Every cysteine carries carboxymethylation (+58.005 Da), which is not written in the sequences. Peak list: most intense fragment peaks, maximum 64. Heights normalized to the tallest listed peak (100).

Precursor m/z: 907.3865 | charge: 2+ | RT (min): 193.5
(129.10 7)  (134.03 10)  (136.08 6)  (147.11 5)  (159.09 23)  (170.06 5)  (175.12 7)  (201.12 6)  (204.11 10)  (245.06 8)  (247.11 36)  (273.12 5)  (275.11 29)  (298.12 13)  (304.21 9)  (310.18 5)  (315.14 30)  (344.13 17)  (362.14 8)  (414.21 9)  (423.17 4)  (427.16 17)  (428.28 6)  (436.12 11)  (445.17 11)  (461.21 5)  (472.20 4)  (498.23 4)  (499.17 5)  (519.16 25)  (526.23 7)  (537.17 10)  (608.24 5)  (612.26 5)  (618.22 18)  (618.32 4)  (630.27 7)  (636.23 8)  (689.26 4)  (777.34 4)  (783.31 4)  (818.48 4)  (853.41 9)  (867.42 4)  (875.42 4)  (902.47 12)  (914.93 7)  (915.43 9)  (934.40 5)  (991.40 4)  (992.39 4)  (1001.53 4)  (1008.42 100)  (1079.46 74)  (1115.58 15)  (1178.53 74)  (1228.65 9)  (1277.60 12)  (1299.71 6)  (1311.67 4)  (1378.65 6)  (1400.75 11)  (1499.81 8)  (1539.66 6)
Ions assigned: 175.12 y1, 423.17 y3, 783.31 y6, 1008.42 y8, 1079.46 y9, 1178.53 y10, 1277.60 y11, 1378.65 y12, 1539.66 y13, 275.11 b2, 436.12 b3, 537.17 b4, 636.23 b5, 991.40 y8-NH3, 519.16 b4-H2O, 618.22 b5-H2O, 134.03 a1, 247.11 a2, 608.24 a5, 201.12 int(TV), 344.13 int(CTV-H2O), 362.14 int(CTV), 461.21 int(CTVV)
Assignment: CICTVVAPQQTMCSR
How sure: 99%
PTMs: only the fixed ones
Formula: C71H120N20O27S4
Monoisotopic mass: 1812.7515 Da
Error: +3.8 ppm
Matched intensity: 59%
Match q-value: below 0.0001
Precursor neutral mass: 1812.758 Da
Stretches of unproven order: C1-I2, P8-Q9, Q10-M12, C13-S14

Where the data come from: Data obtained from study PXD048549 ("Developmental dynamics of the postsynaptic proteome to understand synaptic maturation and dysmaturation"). Species in the dataset: Callithrix jacchus and Mus musculus. Recorded for this sample: health: normal; time: adult; extract: postsynaptic density fraction. The digestion used trypsin. The peptide ions were fragmented by HCD; the mass spectrometer was Q Exactive HF-X.